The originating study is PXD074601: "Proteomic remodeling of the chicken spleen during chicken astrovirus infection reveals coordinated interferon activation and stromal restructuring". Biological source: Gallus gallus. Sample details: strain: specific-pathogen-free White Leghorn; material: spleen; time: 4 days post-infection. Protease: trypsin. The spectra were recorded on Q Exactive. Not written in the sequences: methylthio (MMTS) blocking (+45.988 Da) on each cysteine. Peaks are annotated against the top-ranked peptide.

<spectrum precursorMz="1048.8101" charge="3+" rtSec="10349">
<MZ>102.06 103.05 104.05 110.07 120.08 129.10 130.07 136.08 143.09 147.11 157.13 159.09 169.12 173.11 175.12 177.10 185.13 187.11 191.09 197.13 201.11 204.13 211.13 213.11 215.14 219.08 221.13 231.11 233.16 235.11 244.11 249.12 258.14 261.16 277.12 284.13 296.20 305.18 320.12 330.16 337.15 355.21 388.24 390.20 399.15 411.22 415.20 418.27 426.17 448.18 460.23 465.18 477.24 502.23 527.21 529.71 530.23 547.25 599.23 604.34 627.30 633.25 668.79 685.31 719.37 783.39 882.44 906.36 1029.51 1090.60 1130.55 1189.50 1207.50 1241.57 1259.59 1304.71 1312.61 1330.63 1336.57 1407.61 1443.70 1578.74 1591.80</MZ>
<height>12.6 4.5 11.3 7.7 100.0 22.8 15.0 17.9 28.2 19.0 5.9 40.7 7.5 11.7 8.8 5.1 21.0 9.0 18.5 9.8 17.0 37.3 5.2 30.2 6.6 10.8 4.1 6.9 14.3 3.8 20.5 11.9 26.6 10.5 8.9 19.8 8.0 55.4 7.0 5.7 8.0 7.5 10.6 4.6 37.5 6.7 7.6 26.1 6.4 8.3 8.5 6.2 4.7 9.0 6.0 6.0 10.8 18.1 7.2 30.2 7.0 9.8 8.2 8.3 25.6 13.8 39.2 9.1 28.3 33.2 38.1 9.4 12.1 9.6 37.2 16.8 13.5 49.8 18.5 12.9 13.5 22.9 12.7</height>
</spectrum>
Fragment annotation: [(147.11, "y1+"), (204.13, "y2+"), (305.18, "y3+"), (418.27, "y4+"), (604.34, "y5+"), (719.37, "y6+"), (882.44, "y7+"), (1029.51, "y8+"), (1130.55, "y9+"), (1259.59, "y10+"), (1330.63, "y11+"), (1443.70, "y12+"), (219.08, "b2+"), (1241.57, "y10-H2O+"), (1312.61, "y11-H2O+"), (191.09, "a2+"), (157.13, "int(IA-CO)"), (185.13, "int(IA)"), (197.13, "int(IT-H2O)"), (215.14, "int(IT)"), (221.13, "int(TF-CO)"), (233.16, "int(FI-CO)"), (235.11, "int(FS)"), (249.12, "int(TF)"), (261.16, "int(FI)"), (277.12, "int(EF)"), (330.16, "int(SLE)"), (399.15, "int(PDAD)"), (415.20, "int(DWI)"), (426.17, "int(FYD)"), (465.18, "int(YDW)"), (477.24, "int(SLEF)"), (527.21, "int(TFYD)"), (633.25, "int(PDADFS)"), (102.06, "Imm-E"), (104.05, "Imm-M"), (120.08, "Imm-F"), (136.08, "Imm-Y")]
Top candidate: SMPDADFSSWTSLEFIAETFYDWITGK
Probability correct: 0.99
PTMs: none
Molecular formula: C146H202N30O46S
Calculated monoisotopic mass: 3143.4110 Da
Precursor error: -0.8 ppm
Share of listed intensity explained: 57%
Cleavages seen: 13 of 26
Taxon: Gallus gallus
Measured neutral mass: 3143.408 Da
Residues the ladder does not order: S1-M2, P3-F15
Probably co-isolated: GFDQVPVVDESGVILGMVTLGNMLSSLLAGK (3+), giving b3+ 320.12, b4+ 448.18, b5+ 547.25, y11+ 1090.60